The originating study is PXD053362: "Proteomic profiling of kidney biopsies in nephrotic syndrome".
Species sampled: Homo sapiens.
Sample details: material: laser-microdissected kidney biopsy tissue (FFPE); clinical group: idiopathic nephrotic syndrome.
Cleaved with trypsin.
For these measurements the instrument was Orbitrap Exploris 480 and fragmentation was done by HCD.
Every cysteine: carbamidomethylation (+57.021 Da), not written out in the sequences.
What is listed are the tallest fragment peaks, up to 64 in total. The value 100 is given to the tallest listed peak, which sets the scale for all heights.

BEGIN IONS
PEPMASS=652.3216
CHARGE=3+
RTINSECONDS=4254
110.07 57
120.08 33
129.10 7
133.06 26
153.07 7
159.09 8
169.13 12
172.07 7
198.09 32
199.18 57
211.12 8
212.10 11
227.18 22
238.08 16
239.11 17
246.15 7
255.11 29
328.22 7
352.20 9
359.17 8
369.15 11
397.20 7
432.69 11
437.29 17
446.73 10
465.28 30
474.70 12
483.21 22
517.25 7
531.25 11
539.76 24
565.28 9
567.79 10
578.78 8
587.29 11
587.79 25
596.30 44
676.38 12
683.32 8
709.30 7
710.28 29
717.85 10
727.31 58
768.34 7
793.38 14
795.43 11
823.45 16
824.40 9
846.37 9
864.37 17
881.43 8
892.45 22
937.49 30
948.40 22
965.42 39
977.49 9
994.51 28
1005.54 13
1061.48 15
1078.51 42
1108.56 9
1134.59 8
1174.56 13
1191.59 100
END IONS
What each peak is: y1 +N at 133.06 | y2 +I at 246.15 | b7 at 793.38 | b7(2+) at 397.20 | b8 +V at 892.45 | b8(2+) at 446.73 | b9 +L at 1005.54 | b10 +E at 1134.59 | b10(2+) at 567.79 | b11 +G at 1191.59 | b11(2+) at 596.30 | b13(2+) +NE at 717.85 | b11-17 at 1174.56 | b11-18(2+) at 587.29 | b11-17(2+) at 587.79 | immonium H at 110.07 | immonium F at 120.08
Assignment: LGEHNIEVLEGNEQFIN
Confidence: 0.99
Not ruled out: none in contention
Modified residues: none
Chemical formula: C85H131N23O30
Theoretical neutral mass: 1953.9432 Da
Mass error: -0.1 ppm
Intensity explained: 34%
Cleavages seen: 8 of 16
Peptide ends: one end was not made by the enzyme